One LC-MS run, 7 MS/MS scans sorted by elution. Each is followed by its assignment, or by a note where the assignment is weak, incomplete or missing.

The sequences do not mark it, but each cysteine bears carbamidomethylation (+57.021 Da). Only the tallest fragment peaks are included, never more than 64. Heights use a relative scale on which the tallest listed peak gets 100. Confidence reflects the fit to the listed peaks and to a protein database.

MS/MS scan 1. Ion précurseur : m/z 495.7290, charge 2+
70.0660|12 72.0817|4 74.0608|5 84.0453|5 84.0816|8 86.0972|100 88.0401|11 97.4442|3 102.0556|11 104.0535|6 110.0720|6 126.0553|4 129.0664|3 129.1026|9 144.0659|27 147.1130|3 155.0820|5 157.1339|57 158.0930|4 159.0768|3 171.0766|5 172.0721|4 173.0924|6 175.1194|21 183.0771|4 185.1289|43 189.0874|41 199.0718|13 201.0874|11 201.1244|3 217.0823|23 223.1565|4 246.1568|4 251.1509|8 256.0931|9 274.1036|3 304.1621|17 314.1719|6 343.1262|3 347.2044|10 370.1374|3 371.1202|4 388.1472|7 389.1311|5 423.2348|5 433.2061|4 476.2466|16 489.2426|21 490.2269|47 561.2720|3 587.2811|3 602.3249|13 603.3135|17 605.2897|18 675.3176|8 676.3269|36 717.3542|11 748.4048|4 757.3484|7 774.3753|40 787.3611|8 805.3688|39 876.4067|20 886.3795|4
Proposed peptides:
1. DTGNIGQ[+0.9840]ER (confidence 99%)
Fragment assignments:
- immonium L/I, 86.10
- y4, 490.23
- a2, 189.09
- y7, 774.38
- b2, 217.08
- y1, 175.12
- y5, 603.31
- y2, 304.16
- b2-H2O, 199.07
- immonium E, 102.06
- a1, 88.04
- y6, 717.35
- b3-H2O, 256.09
- b4, 388.15
- y7-NH3, 757.35
- immonium T, 74.06
- immonium E-H2O, 84.05
- y3, 433.21
- b4-NH3, 371.12
- y1-NH3, 158.09
- internal GN, 172.07
- b3, 274.10
- b4-H2O, 370.14
- internal TG, 159.08

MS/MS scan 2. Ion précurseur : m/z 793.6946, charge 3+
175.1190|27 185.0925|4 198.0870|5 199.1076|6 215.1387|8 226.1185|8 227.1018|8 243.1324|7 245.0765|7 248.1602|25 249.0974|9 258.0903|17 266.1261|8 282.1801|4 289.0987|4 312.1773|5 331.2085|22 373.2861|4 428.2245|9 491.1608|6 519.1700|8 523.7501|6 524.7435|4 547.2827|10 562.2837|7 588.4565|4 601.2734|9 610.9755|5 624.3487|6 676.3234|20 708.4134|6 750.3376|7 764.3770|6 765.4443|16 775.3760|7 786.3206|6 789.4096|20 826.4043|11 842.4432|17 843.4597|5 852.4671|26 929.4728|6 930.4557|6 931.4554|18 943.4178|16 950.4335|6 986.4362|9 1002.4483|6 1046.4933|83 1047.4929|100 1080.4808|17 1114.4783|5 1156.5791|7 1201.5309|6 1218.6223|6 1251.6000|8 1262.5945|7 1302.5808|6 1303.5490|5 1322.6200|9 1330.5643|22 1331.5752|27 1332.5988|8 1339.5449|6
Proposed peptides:
1. SPSRPVSDCQSEPCLETDVGR with an M+3 precursor (confidence 99%)
Fragment assignments:
- y9 isotope, 1047.49
- y9, 1046.49
- b12 isotope, 1331.58
- y1, 175.12
- b12, 1330.56
- y3, 331.21
- y6, 676.32
- y7, 789.41
- b8, 826.40
- y5, 547.28
- b9, 986.44
- b4, 428.22
- b6, 624.35
- y9 2+, 523.75
- a12, 1302.58
- b11, 1201.53
- b2, 185.09

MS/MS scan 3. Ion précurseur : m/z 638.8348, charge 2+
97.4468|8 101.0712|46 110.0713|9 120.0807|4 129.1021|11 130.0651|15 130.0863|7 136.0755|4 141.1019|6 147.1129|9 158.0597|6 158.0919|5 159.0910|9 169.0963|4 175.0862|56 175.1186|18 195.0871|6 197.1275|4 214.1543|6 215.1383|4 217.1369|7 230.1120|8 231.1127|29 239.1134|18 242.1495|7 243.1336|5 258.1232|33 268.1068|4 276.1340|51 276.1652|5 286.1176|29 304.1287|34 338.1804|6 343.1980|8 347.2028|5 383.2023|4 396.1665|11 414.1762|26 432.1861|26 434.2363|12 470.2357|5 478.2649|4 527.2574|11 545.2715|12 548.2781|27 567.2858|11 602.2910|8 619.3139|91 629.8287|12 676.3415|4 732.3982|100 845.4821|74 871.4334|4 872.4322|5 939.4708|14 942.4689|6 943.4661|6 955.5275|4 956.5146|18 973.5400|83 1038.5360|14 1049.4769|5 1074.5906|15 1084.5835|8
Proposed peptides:
1. W[+15.9949]TQLLANSATR (confidence 90%)
Fragment assignments:
- y7, 732.40
- y6, 619.31
- y9, 973.54
- y8, 845.48
- a1, 175.09
- a2, 276.13
- immonium Q, 101.07
- b2, 304.13
- b2-H2O, 286.12
- y5, 548.28
- b3, 432.19
- b3-H2O, 414.18
- y1, 175.12
- y9-NH3, 956.51
- y10, 1074.59
- b4, 545.27
- parent-H2O 2+, 629.83
- y4, 434.24
- b4-H2O, 527.26
- immonium W, 159.09
- internal TQ, 230.11
- internal TQL, 343.20
- y6-NH3, 602.29
- internal QL, 242.15
- internal QL-CO, 214.15
- y3, 347.20
- y2, 276.17
- y1-NH3, 158.09
- y9-H2O, 955.53
- y9-H2O 2+, 478.26

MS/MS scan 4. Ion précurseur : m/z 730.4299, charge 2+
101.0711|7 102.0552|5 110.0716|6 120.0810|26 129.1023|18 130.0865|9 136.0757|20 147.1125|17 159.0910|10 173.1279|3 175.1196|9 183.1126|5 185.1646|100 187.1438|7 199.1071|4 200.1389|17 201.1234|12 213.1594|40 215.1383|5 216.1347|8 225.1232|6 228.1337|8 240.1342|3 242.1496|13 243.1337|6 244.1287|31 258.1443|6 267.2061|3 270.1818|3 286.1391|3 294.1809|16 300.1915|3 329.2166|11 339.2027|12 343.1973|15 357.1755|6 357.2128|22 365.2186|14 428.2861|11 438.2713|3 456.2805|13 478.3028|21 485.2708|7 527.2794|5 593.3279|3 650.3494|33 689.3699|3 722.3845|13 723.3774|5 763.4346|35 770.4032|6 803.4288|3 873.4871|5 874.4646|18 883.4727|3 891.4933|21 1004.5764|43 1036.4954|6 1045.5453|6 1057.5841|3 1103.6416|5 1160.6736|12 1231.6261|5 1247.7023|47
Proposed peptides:
1. VISGVLQLGN[+0.9840]IAFK (confidence 99%)
Fragment assignments:
- a2, 185.16
- y12, 1247.70
- y9, 1004.58
- b2, 213.16
- y7, 763.43
- y6, 650.35
- internal SGV, 244.13
- immonium F, 120.08
- b4, 357.21
- y4, 478.30
- y8, 891.49
- y8-NH3, 874.46
- y1-H2O, 129.10
- y1, 147.11
- y2, 294.18
- y3, 365.22
- internal LQ, 242.15
- b5, 456.28
- y11, 1160.67
- internal IS, 201.12
- b4-H2O, 339.20
- a4, 329.22
- a5, 428.29
- y1-NH3, 130.09
- immonium Q, 101.07
- internal ISG, 258.14
- internal GN[+0.9840]IA, 357.18
- internal IS-H2O, 183.11
- y10, 1103.64
- y5, 593.33
- internal LGN[+0.9840], 286.14
- b3, 300.19
- internal IS-CO, 173.13
- internal GVL, 270.18
- internal ISG-H2O, 240.13
- b5-H2O, 438.27

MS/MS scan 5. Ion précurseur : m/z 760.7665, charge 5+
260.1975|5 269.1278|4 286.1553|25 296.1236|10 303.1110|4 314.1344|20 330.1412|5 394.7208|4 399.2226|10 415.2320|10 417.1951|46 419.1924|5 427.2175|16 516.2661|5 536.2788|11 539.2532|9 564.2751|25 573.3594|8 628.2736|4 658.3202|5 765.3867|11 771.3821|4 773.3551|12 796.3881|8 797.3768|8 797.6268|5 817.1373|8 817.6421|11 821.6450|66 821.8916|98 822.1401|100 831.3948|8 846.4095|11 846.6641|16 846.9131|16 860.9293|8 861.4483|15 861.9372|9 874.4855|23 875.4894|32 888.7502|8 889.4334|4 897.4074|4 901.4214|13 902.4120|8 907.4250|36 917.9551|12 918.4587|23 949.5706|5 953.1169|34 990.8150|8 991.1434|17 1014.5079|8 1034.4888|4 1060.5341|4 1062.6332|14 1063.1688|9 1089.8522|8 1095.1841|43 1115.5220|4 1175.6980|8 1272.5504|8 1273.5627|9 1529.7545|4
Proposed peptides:
1. MVWVPSELHGFEAAALRDEGEEEAEVELAESGRR with an M+1 precursor (confidence 35%)
Fragment assignments:
- y15-H2O 2+, 821.89
- b3, 417.20
- y30 3+, 1095.18
- y25 3+, 907.43
- y26 3+, 953.12
- internal PSELH, 564.28
- internal PSE, 314.13
- y27 3+ isotope, 991.14
- internal PSEL, 427.22
- internal PSE-H2O, 296.12
- y22 3+, 796.39
- b16-H2O 2+, 860.93
- y27 3+, 990.82
- y6-NH3, 658.32
- internal FEAA, 419.19
- b4, 516.27
- y7 2+, 394.72

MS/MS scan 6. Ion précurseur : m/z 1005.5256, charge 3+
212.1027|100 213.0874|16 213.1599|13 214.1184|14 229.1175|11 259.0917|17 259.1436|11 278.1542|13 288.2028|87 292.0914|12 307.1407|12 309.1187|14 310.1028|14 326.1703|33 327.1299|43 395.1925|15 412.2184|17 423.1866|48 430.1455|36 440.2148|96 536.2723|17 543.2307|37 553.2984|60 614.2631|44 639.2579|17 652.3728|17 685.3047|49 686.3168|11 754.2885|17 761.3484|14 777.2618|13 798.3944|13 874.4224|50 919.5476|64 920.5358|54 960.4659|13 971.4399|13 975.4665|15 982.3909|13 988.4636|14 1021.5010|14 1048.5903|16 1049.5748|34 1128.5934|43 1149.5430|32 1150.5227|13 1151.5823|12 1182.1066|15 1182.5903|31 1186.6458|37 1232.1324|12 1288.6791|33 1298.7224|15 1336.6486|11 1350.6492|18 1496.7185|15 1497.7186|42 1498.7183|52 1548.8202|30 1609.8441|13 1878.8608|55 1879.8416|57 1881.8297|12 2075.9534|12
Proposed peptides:
1. NPDILVGENDLTALSYLHEPAVLHN[+0.9840]LR (confidence 35%)
Fragment assignments:
- b2, 212.10
- b4, 440.21
- y2, 288.20
- b5, 553.30
- y8, 920.54
- b4-NH3, 423.19
- b3, 327.13
- y10, 1186.65
- y9, 1049.57
- internal PDI, 326.17
- b6, 652.37
- a4, 412.22
- b5-NH3, 536.27
- y21 2+, 1182.11
- b3-H2O, 309.12
- b3-NH3, 310.10

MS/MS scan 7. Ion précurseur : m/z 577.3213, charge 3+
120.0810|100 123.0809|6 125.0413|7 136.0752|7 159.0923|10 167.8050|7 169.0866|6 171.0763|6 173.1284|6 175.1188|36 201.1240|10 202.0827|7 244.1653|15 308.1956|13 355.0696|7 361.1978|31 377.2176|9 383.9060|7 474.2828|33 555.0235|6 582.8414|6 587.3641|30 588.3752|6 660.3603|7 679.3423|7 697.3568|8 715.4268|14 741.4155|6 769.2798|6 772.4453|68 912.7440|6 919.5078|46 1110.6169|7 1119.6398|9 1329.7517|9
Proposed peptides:
1. NSTPPLSLFGQLLWR with an M+1 precursor (confidence 99%)
Fragment assignments:
- immonium F, 120.08
- y6, 772.45
- y7, 919.51
- y1, 175.12
- y3, 474.28
- y2, 361.20
- y4, 587.36
- y5, 715.43
- internal PPL, 308.20
- internal LS, 201.12
- immonium W, 159.09
- y9, 1119.64
- y11, 1329.75
- b7, 697.36
- b2, 202.08
- b7-H2O, 679.34
- internal LS-CO, 173.13

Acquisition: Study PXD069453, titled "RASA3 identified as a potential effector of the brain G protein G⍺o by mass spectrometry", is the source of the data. Sampled organism(s): Mus musculus. Conditions of this sample: material: whole brain lysate immunoprecipitate; treatment: control IgG IP; extract: gel plug in-gel tryptic digest. Cleavage enzyme: trypsin. Spectra from Q Exactive Plus, fragmentation method HCD.